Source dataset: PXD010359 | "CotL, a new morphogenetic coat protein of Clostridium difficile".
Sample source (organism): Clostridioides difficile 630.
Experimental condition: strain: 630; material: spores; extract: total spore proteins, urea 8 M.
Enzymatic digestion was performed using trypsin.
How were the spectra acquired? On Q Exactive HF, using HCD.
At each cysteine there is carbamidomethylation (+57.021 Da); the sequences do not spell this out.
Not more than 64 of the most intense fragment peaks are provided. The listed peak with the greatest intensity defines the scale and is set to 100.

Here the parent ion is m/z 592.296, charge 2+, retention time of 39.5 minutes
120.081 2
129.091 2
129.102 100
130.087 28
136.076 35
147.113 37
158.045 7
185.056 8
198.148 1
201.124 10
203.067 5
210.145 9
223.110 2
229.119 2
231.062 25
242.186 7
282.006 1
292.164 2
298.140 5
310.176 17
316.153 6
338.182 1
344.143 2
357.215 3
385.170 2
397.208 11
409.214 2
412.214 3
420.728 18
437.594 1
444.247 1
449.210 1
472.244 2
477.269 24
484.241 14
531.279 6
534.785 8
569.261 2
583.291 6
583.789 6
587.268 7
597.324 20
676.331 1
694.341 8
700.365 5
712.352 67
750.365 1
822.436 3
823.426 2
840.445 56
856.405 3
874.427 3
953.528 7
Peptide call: N[Deamidated]DIKDLSSYK [very strong]
Formula: C51H82N12O20
Explained intensity: 90%
Bond coverage: 9 of 9
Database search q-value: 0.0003
Taxon: Clostridioides difficile
Observed mass: 1182.577 Da
Ion assignments: 147.113: y1 +K, 310.176: y2 +Y, 397.208: y3 +S, 484.241: y4 +S, 597.324: y5 +L, 712.352: y6 +D, 840.445: y7 +K, 420.728: y7 2+, 953.528: y8 +I, 477.269: y8 2+, 534.785: y9 2+ +D, 231.062: b2 +N[Deamidated]D, 344.143: b3 +I, 472.244: b4 +K, 587.268: b5 +D, 129.102: y1-H2O, 130.087: y1-NH3, 292.164: y2-H2O, 694.341: y6-H2O, 822.436: y7-H2O, 823.426: y7-NH3, 412.214: y7-NH3 2+, 569.261: b5-H2O, 856.405: b8-H2O, 203.067: a2, 316.153: a3, 444.247: a4, 583.291: p-H2O 2+, 583.789: p-NH3 2+, 201.124: LS internal, 229.119: DI internal, 242.186: IK internal, 357.215: DIK internal, 136.076: imm(Y)